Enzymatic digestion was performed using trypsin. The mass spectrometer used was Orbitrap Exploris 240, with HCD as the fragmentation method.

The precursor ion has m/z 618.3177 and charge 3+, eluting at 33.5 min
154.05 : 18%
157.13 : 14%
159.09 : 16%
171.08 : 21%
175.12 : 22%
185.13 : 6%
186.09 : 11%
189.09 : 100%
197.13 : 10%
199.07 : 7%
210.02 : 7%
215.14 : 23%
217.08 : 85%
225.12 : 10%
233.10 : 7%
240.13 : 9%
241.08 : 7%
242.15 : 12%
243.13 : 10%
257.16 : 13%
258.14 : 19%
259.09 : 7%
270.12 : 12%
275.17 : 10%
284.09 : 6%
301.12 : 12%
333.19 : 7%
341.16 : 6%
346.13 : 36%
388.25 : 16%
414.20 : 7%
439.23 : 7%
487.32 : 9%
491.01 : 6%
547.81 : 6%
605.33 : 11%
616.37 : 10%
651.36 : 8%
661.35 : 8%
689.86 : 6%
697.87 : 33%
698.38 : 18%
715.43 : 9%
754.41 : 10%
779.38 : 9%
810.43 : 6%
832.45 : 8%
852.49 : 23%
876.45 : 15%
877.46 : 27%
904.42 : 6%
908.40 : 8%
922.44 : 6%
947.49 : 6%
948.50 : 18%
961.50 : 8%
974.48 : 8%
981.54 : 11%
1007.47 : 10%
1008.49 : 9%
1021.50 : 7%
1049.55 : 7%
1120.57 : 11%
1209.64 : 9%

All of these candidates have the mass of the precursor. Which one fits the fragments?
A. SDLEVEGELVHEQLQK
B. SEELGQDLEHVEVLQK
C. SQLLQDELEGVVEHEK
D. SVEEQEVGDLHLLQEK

SEELGQDLEHVEVLQK, candidate B. Matched b and y ions stand at 2 for A, 14 for B, 0 for C and 0 for D.

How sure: almost certain, 99%
Fragment ions: 275.17 (y2); 388.25 (y3); 487.32 (y4); 616.37 (y5); 715.43 (y6); 852.49 (y7); 981.54 (y8); 547.81 (y9++); 1209.64 (y10); 605.33 (y10++); 697.87 (y12++); 754.41 (y13++); 217.08 (b2); 346.13 (b3); 257.16 (y2-H2O); 258.14 (y2-NH3); 199.07 (b2-H2O); 189.09 (a2); 186.09 (int GQ); 215.14 (int EL-CO); 225.12 (int EL-H2O); 241.08 (int EE-H2O); 242.15 (int LQ); 243.13 (int EL); 259.09 (int EE); 301.12 (int GQD); 414.20 (int LGQD)